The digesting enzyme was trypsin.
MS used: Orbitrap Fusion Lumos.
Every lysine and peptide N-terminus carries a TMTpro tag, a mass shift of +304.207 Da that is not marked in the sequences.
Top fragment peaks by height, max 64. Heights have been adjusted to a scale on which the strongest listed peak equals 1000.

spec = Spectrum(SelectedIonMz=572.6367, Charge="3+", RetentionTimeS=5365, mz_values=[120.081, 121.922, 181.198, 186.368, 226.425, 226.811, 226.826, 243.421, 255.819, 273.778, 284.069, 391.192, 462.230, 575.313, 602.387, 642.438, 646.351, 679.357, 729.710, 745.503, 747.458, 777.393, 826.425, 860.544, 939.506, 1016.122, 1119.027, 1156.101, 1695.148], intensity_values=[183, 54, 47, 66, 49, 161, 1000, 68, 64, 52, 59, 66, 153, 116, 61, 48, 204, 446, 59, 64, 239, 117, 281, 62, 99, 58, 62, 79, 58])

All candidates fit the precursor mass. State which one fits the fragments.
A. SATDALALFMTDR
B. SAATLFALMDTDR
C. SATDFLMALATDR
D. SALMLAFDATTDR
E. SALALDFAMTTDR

SATDFLMALATDR, candidate C. Matched b and y ions: 2 for A, 1 for B, 8 for C, 1 for D and 1 for E.

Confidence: confident, 99%
Fragment assignments: 120.081 (imm F); 391.192 (y3); 462.230 (y4); 575.313 (y5); 646.351 (y6); 679.357 (b4); 777.393 (y7); 826.425 (b5); 939.506 (b6)